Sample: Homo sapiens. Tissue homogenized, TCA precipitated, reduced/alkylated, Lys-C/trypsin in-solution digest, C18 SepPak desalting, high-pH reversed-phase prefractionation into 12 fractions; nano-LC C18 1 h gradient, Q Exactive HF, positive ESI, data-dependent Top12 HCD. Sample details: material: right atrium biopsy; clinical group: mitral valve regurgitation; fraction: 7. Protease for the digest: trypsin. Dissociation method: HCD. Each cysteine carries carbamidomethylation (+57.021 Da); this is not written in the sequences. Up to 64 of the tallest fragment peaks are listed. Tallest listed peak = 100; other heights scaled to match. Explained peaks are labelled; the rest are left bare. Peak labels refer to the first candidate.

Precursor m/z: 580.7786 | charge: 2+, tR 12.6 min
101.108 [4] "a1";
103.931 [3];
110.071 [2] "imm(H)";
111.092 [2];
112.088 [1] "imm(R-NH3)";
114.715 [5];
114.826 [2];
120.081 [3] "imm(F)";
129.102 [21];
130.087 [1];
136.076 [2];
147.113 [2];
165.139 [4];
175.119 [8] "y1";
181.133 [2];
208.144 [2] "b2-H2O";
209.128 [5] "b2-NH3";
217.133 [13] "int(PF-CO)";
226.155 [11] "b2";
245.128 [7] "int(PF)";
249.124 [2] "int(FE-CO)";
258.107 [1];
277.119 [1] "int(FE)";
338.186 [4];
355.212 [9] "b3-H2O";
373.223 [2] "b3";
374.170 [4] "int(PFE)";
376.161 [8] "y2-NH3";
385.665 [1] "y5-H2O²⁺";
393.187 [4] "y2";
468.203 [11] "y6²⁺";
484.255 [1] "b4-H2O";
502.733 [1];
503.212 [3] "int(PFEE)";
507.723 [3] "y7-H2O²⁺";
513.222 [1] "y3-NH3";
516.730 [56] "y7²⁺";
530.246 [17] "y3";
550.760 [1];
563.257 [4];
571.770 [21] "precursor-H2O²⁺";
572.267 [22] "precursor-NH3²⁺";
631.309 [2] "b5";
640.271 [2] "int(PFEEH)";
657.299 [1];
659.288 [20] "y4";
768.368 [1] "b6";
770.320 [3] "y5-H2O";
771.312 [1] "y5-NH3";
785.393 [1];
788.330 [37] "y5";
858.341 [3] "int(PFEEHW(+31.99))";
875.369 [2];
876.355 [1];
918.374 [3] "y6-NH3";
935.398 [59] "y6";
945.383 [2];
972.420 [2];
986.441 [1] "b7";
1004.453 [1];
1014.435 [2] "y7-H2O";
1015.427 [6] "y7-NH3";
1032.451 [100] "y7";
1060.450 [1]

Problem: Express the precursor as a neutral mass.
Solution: 1159.543 Da, where the mass equals 2 times (m/z − 1.00728).

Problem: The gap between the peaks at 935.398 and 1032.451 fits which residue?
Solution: Measured gap 97.053 versus residue mass 97.053: a match to proline (P).

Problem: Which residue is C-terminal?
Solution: R, that is, arginine.

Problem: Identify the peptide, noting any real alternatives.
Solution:
- KPFEEHW(+31.99)R 90%

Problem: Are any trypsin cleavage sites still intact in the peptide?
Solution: None were missed.